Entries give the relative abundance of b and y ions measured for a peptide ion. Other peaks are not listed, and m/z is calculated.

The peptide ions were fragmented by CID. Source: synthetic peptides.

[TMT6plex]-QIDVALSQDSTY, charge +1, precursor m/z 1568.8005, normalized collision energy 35
471.313	6	b2
586.340	68	b3
685.408	40	b4
756.445	61	b5
869.529	58	b6
956.561	22	b7
1084.620	15	b8
1199.647	100	b9
1286.679	22	b10
1387.727	25	b11

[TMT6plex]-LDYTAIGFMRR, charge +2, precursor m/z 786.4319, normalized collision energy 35
343.254	12	b1
425.739	1	y7^2
458.281	100	b2
462.261	2	y3
476.263	1	y8^2
557.795	51	y9^2
609.329	2	y4
615.308	9	y10^2
621.345	17	b3
666.350	8	y5
699.376	54	b10^2
722.392	20	b4
779.435	4	y6
793.429	11	b5
850.472	4	y7
906.513	15	b6
951.519	5	y8
963.535	7	b7
1110.603	9	b8
1114.583	69	y9
1229.609	4	y10
1241.644	8	b9
1397.745	80	b10

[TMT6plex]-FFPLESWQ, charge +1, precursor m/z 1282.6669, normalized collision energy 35
377.239	10	b1
524.307	47	b2
621.360	4	b3
734.444	22	b4
759.367	27	y6
863.486	100	b5
906.436	29	y7
950.518	63	b6
1136.598	54	b7

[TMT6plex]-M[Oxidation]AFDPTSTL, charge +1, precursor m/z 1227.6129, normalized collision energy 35
377.206	2	b1
448.243	2	b2
518.282	2	y5
595.311	7	b3
710.338	100	b4
851.415	1	y8
908.439	8	b6
995.471	7	b7
1096.518	13	b8

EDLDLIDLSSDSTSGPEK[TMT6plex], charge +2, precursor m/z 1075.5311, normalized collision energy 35
358.161	5	b3
376.276	71	y1
473.188	24	b4
505.318	14	y2
568.785	5	y9^2
586.272	43	b5
602.371	33	y3
659.393	48	y4
699.356	29	b6
726.357	10	y12^2
746.425	38	y5
782.899	5	y13^2
814.383	48	b7
839.441	19	y14^2
847.472	38	y6
896.954	19	y15^2
927.467	38	b8
934.504	100	y7
953.496	10	y16^2
1011.010	57	y17^2
1014.499	48	b9
1049.531	43	y8
1101.531	10	b10
1136.563	43	y9
1216.558	43	b11
1223.595	76	y10
1303.590	24	b12
1336.679	81	y11
1404.638	10	b13
1451.706	24	y12
1491.670	14	b14
1548.691	14	b15
1564.790	19	y13
1645.744	10	b16
1677.874	14	y14
1774.786	33	b17
1792.901	14	y15

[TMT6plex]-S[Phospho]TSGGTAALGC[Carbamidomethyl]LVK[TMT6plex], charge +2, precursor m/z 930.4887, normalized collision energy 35
376.276	87	y1
397.169	12	b1
475.344	15	y2
495.304	1	y7^2
498.216	2	b2
530.823	7	y8^2
581.347	2	y9^2
585.248	6	b3
588.428	26	y3
638.368	2	y11^2
642.270	10	b4
681.884	4	y12^2
699.291	9	b5
732.408	6	y13^2
748.459	19	y4
800.339	15	b6
805.480	100	y5
871.376	35	b7
918.564	30	y6
942.413	15	b8
989.602	44	y7
1055.497	25	b9
1060.639	20	y8
1112.519	11	b10
1161.686	20	y9
1218.708	14	y10
1272.549	10	b11
1275.729	25	y11
1362.761	16	y12
1385.633	8	b12
1463.809	20	y13
1484.702	36	b13

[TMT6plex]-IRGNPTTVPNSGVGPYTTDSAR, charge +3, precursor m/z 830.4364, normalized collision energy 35
333.188	15	y3
335.714	4	b4^2
343.254	3	b1
384.240	2	b5^2
434.764	10	b6^2
448.215	4	y4
455.717	12	y8^2
484.228	6	y9^2
485.288	55	b7^2
499.355	8	b2
533.762	2	y10^2
534.822	92	b8^2
549.263	12	y5
556.377	2	b3
562.273	2	y11^2
583.348	3	b9^2
605.789	2	y12^2
640.370	17	b10^2
650.310	11	y6
662.810	1	y13^2
670.420	10	b4
683.886	13	b11^2
711.336	91	y14^2
712.396	65	b12^2
760.871	13	y15^2
761.931	89	b13^2
767.473	5	b5
790.441	20	b14^2
811.394	7	y16^2
813.374	13	y7
868.520	6	b6
910.427	36	y8
920.499	9	b16^2
967.448	93	y9
969.568	28	b7
971.023	10	b17^2
1021.547	3	b18^2
1066.516	12	y10
1068.636	100	b8
1074.027	3	y21^2
1079.061	40	b19^2
1122.577	3	b20^2
1123.538	21	y11
1158.095	11	b21^2
1165.689	9	b9
1210.570	17	y12
1279.732	4	b10
1324.613	7	y13
1366.764	3	b11
1421.666	68	y14
1423.786	22	b12
1520.734	2	y15
1522.854	4	b13
1579.875	3	b14
1621.782	2	y16

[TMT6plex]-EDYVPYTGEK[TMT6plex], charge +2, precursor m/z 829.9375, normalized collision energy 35
376.276	17	y1
474.240	75	b2
505.318	3	y2
562.340	15	y3
637.303	80	b3
663.387	15	y4
736.371	82	b4
833.424	2	b5
923.504	100	y6
996.488	6	b6
1022.572	17	y7
1097.535	4	b7
1154.557	1	b8
1185.635	33	y8
1283.599	8	b9
1300.662	8	y9

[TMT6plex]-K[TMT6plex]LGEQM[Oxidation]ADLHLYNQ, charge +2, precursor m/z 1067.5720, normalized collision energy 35
537.267	4	y4
587.428	14	b1
674.326	28	y5
700.512	8	b2
730.913	18	b9^2
757.534	4	b3
774.362	2	y13^2
787.410	32	y6
799.442	96	b10^2
855.984	82	b11^2
886.576	16	b4
902.437	6	y7
937.516	60	b12^2
973.474	6	y8
994.537	100	b13^2
1014.635	12	b5
1120.509	2	y9
1161.670	4	b6
1232.707	8	b7
1248.568	2	y10
1347.734	52	b8
1434.632	2	y12
1460.818	20	b9
1547.716	4	y13
1597.877	4	b10